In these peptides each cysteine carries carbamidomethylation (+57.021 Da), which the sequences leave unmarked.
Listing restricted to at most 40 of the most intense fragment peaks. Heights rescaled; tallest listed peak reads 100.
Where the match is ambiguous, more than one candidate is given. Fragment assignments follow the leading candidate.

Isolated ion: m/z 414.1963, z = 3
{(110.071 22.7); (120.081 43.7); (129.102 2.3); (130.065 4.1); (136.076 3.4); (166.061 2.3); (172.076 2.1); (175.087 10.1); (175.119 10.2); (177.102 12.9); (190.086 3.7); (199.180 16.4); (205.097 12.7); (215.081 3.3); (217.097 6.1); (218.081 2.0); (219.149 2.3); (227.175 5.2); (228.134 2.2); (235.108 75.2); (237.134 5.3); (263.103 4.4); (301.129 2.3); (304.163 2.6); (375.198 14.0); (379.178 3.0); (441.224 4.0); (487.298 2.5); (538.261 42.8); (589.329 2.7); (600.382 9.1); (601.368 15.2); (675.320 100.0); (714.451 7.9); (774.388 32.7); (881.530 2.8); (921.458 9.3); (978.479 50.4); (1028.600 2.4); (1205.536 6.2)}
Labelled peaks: y1 = 175.119; y2 = 304.163; y3 = 375.198; y4 = 538.261; y5 = 675.320; y6 = 774.388; y7 = 921.458; y8 = 978.479; b2 = 263.103; a2 = 235.108; internal-FG-CO = 177.102; internal-FG = 205.097; internal-VH = 237.134; internal-HY = 301.129; internal-GFVH = 441.224; immonium H = 110.071; immonium F = 120.081; immonium Y = 136.076
Hits:
1) DFGFVHYAER: 99%
Molecular formula: C58H77N15O16
Calculated monoisotopic mass: 1239.5673 Da
Precursor error: -0.2 ppm
Matched intensity: 80%
Neutral mass: 1239.567 Da
Residues whose order the peaks leave open: D1-F2

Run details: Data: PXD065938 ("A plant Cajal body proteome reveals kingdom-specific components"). Species: Nicotiana benthamiana. Experimental condition: material: leaf nuclear fractions and isolated Cajal bodies; extract: fluorescence-activated sorted nuclei and particles, crosslink reversed; method: label-free, Orbitrap Exploris 480, top20 HCD; pooled peak list. Digestion protease: trypsin. Peaks come from MaxQuant's processed lists, in which most multiply charged fragments are given as 1+.